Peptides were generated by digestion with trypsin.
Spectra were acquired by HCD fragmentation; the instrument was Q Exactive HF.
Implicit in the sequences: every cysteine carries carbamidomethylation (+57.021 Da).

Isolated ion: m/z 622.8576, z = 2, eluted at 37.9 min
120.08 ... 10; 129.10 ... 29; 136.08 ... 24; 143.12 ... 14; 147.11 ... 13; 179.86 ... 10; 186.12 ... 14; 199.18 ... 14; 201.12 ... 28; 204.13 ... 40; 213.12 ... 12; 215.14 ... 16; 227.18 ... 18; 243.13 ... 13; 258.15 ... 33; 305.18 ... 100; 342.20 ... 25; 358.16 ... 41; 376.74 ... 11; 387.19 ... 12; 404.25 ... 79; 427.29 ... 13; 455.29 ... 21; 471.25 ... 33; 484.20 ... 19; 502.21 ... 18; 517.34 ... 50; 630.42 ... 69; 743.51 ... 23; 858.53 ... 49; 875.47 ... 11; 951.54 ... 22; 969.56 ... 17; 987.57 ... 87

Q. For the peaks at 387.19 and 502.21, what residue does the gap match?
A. Peak-to-peak difference 115.02; matches aspartate (D), residue mass 115.03.

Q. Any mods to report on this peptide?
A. None.

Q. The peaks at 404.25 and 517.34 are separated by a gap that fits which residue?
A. Gap of 113.09 observed, consistent with residue mass 113.08 for leucine or isoleucine (L/I).

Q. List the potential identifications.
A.
  SGIEDIIIVTGK, high, 99%

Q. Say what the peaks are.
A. 129.10 (y1-H2O) | 147.11 (y1) | 186.12 (y2-H2O) | 199.18 (int(II-CO)) | 201.12 (int(VT)) | 204.13 (y2) | 215.14 (int(IE-CO)) | 227.18 (int(II)) | 243.13 (int(IE)) | 258.15 (b3) | 305.18 (y3) | 342.20 (int(DII)) | 358.16 (int(IED)) | 387.19 (b4) | 404.25 (y4) | 427.29 (int(IIVT)) | 455.29 (int(DIII)) | 471.25 (int(IEDI)) | 484.20 (b5-H2O) | 502.21 (b5) | 517.34 (y5) | 630.42 (y6) | 743.51 (y7) | 858.53 (y8) | 969.56 (y9-H2O) | 987.57 (y9)

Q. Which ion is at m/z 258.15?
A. The identity of the m/z 258.15 peak is b3: the first 3 residues (SGI), charge 1+.

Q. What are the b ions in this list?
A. b3, b4 and b5.